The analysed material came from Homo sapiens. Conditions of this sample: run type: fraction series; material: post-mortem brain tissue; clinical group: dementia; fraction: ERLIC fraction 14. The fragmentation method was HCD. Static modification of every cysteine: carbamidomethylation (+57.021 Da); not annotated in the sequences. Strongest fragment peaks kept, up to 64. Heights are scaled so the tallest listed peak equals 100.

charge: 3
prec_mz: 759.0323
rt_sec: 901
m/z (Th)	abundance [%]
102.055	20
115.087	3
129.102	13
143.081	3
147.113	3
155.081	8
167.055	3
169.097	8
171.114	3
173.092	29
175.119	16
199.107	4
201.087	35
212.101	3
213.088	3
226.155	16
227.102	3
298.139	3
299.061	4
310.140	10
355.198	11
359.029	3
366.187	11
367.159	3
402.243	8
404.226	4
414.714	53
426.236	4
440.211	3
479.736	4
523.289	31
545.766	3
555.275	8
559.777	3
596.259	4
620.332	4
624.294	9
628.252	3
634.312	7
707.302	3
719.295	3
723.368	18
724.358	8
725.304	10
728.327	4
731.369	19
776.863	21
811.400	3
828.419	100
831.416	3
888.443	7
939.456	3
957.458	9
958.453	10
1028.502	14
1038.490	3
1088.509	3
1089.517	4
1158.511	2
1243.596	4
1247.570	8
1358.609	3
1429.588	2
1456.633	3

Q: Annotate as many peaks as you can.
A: y1 175.119, y4 404.226, y6 634.312, y7 731.369, y7++ 366.187, y8 828.419, y8++ 414.714, y9 957.458, y10 1028.502, y13 1243.596, y14 1358.609, y15++ 728.327, y16++ 776.863, b2 201.087, b3 298.139, b4 426.236, b5 555.275, b7 723.368, b11 1089.517, b13 1247.570, b13++ 624.294, y8-NH3 811.400, y9-H2O 939.456, a2 173.092, internal AA-CO 115.087, internal AA 143.081, internal PA 169.097, internal PT-CO 171.114, internal PT 199.107, internal PN(+0.98) 213.088, internal PK 226.155, internal EP 227.102, internal PPN(+0.98) 310.140, internal EPK 355.198, internal PPN(+0.98)G 367.159, internal PKEPA 523.289, Imm-E 102.055, y9 iso1 958.453

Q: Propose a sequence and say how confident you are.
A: AEPKEPAPPN(+0.98)GSAAEPPTEAASR, probability 99%

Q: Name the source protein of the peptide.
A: Paralemmin-1 (PALM, O75781), residues 335 to 357.